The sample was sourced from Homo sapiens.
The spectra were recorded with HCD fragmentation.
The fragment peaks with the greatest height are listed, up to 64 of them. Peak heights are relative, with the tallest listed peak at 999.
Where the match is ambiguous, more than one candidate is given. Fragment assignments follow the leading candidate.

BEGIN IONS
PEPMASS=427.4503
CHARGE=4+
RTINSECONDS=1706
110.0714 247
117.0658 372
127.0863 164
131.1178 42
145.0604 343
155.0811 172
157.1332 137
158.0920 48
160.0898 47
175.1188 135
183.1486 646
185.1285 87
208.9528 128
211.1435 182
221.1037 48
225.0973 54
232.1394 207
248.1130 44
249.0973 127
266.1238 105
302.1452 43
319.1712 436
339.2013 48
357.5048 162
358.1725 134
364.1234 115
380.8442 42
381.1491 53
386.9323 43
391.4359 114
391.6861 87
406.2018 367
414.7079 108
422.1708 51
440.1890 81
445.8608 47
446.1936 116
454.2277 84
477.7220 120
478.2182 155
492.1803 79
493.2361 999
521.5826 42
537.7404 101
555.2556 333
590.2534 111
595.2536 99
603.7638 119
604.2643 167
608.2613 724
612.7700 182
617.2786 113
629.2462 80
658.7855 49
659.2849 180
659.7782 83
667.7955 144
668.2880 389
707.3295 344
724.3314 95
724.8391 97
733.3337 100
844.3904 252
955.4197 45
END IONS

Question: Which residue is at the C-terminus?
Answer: R = arginine.

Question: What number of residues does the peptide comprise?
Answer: A total of 16 residues.

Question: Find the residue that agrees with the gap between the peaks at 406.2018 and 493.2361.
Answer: A gap of 87.0343 fits serine (S), residue mass 87.0320.

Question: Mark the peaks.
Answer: 175.1188 = y1 +R, 232.1394 = y2 +G, 319.1712 = y3 +S, 160.0898 = y3 2+, 406.2018 = y4 +S, 493.2361 = y5 +S, 608.2613 = y6 +D, 707.3295 = y7 +V, 844.3904 = y8 +H, 555.2556 = y10 2+ +HQ, 612.7700 = y11 2+ +N[Deamidated], 733.3337 = y13 2+ +LQ, 521.5826 = y14 3+ +P, 391.4359 = y14 4+, 145.0604 = b2 +SG, 158.0920 = y1-NH3, 302.1452 = y3-NH3, 590.2534 = y6-H2O, 955.4197 = y9-NH3, 477.7220 = y9-H2O 2+, 478.2182 = y9-NH3 2+, 603.7638 = y11-H2O 2+, 667.7955 = y12-H2O 2+, 668.2880 = y12-NH3 2+, 724.3314 = y13-H2O 2+, 117.0658 = a2, 127.0863 = GP-CO internal, 155.0811 = GP internal, 183.1486 = PL-CO internal, 211.1435 = PL internal, 266.1238 = HQ internal, 339.2013 = PLQ internal, 381.1491 = QN[Deamidated]H internal, 454.2277 = PLQN[Deamidated] internal, 110.0714 = immonium H, 391.6861 = y14 4+ M+1, 604.2643 = y11-H2O 2+ M+1, 724.8391 = y13-H2O 2+ M+1

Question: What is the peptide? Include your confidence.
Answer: SGPLQN[Deamidated]HQHVDSSSGR
Confidence: 90%
Lower-ranked matches: SGPLQ[Deamidated]NHQHVDSSSGR 5%